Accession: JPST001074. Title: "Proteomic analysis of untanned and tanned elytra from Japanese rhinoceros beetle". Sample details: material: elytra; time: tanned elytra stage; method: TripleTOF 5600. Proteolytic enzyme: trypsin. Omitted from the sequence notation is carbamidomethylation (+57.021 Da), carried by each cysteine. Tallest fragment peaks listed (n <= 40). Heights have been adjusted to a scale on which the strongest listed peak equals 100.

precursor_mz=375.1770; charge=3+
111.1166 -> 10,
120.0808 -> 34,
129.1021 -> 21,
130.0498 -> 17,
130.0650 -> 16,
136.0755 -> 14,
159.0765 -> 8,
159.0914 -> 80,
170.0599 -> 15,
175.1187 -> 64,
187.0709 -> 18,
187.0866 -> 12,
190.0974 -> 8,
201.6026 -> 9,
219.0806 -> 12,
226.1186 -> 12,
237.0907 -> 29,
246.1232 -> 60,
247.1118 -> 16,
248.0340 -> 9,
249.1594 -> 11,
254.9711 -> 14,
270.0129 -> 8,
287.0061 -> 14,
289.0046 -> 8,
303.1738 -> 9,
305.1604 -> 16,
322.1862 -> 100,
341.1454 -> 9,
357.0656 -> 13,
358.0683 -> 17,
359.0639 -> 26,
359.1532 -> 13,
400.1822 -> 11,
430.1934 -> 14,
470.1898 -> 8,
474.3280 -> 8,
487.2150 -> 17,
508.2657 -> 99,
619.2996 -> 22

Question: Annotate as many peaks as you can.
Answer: y1 (175.1187); y2 (322.1862); y3 (508.2657); b3 (359.1532); b4 (430.1934); b5 (487.2150); y2-NH3 (305.1604); y3-NH3²⁺ (246.1232); y4-H2O (619.2996); b2-H2O (226.1186); b3-H2O (341.1454); b5-NH3 (470.1898); int. DA-CO (159.0765); int. DA (187.0709); imm. F (120.0808); imm. W (159.0914)

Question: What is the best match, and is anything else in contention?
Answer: DKDAGEWFR
Confidence: very strong, 99%

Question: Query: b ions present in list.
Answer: b3, b4 and b5.

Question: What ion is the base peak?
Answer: The ion y2 gives the peak at m/z 322.1862; it corresponds to the last 2 residues (FR), charge 1+.

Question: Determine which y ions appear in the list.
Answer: y1, y2 and y3.